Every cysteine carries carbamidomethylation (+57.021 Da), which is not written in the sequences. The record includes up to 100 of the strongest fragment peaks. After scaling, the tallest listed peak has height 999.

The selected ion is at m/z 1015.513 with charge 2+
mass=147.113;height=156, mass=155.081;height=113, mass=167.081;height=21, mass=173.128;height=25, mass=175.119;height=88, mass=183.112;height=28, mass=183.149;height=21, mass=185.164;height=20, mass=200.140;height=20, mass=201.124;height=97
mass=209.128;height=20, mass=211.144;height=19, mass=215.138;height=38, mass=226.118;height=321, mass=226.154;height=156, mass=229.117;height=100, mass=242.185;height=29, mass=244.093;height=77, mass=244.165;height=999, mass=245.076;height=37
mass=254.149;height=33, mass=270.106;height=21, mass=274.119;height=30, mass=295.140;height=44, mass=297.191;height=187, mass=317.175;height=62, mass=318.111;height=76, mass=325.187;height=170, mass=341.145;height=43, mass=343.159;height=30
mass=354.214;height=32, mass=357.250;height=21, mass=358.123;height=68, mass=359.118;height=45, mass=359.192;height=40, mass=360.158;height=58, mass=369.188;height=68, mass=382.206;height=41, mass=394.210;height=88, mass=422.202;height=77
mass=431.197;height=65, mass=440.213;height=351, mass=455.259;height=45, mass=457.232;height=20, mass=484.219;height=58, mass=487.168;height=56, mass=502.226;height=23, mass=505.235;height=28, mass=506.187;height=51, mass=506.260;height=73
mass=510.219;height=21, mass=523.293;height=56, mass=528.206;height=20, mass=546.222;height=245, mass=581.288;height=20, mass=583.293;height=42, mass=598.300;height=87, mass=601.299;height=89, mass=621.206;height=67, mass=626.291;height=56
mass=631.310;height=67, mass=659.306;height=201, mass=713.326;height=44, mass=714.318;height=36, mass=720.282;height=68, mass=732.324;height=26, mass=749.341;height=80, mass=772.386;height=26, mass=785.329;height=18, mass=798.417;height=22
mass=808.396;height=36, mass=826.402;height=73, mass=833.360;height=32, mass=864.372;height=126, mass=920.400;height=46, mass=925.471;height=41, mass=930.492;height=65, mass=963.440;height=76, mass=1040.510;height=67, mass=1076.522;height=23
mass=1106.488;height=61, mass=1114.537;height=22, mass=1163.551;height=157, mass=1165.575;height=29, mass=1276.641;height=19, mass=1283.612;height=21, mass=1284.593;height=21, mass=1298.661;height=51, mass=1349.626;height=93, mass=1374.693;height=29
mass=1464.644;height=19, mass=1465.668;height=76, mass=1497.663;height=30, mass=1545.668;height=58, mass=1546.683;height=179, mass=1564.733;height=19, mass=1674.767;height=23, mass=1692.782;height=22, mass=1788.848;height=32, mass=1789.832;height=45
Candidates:
* IKPGAVDWSLVDQDFDPK - near certain, 99%
Modified residues: none | Molecular formula: C93H140N22O29 | Matched intensity: 46% | Backbone bonds with an ion: 12 of 17 | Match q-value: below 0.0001 | Precursor neutral mass: 2029.011 Da | Order taken from the database: I1-K2, P3-V6, Q13-D14
Interpreted peaks: 147.113: y1, 244.165: y2, 359.192: y3, 506.260: y4, 749.341: y6, 864.372: y7, 963.440: y8, 1076.522: y9, 1163.551: y10, 1349.626: y11, 1464.644: y12, 1788.848: y16, 242.185: b2, 226.154: y2-H2O, 732.324: y6-NH3, 1546.683: y13-NH3, 1674.767: y15-NH3, 226.118: internal-PGA, 325.187: internal-PGAV, 343.159: internal-VDQ, 354.214: internal-KPGA, 359.118: internal-DQD, 440.213: internal-PGAVD, 502.226: internal-DWSL, 506.187: internal-DQDF, 626.291: internal-PGAVDW

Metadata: The material is from Schistosoma mansoni. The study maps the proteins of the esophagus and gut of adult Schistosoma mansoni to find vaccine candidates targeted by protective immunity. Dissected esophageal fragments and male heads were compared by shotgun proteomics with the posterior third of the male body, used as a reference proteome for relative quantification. Experimental condition: material: male posterior third (back end); time: adult, 45 days after mouse infection; sex: male. The protease used was trypsin.